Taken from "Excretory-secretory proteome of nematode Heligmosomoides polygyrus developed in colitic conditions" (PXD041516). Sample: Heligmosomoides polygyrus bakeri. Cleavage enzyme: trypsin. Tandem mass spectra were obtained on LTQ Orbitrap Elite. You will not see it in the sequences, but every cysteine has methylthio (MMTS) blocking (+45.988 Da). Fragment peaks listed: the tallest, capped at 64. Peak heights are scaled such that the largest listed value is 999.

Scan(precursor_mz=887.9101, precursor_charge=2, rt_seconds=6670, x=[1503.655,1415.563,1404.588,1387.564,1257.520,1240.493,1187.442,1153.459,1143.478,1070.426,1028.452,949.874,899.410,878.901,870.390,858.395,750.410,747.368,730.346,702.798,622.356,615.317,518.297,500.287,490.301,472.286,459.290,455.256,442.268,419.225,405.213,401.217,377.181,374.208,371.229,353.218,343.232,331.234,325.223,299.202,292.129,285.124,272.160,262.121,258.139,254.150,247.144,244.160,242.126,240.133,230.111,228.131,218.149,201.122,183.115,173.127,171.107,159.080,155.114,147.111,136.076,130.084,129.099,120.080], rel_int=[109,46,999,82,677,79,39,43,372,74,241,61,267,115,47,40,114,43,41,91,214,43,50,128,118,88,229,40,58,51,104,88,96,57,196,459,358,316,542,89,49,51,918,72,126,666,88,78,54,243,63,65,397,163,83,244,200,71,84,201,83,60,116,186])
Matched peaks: 147.111: y(1), 218.149: y(2), 331.234: y(3), 459.290: y(4), 622.356: y(5), 750.410: y(6), 899.410: y(7), 1028.452: y(8), 1143.478: y(9), 1257.520: y(10), 1404.588: y(11), 702.798: y(11)^2, 1503.655: y(12), 272.160: b(3), 371.229: b(4), 518.297: b(5), 747.368: b(7), 1153.459: b(10), 130.084: y(1)-NH3, 201.122: y(2)-NH3, 442.268: y(4)-NH3, 1240.493: y(10)-NH3, 1387.564: y(11)-NH3, 254.150: b(3)-H2O, 353.218: b(4)-H2O, 500.287: b(5)-H2O, 615.317: b(6)-NH3, 730.346: b(7)-NH3, 858.395: b(8)-H2O, 343.232: a(4), 490.301: a(5), 878.901: precursor-H2O^2, 247.144: internal VF, 292.129: internal QY, 405.213: internal YQL, 120.080: F immonium, 136.076: Y immonium
Best match: LGTVFNDECQYQLAK
Confidence: 0.99
Modifications: only the fixed ones | Formula: C77H119N19O25S2 | Mass error: -0.5 ppm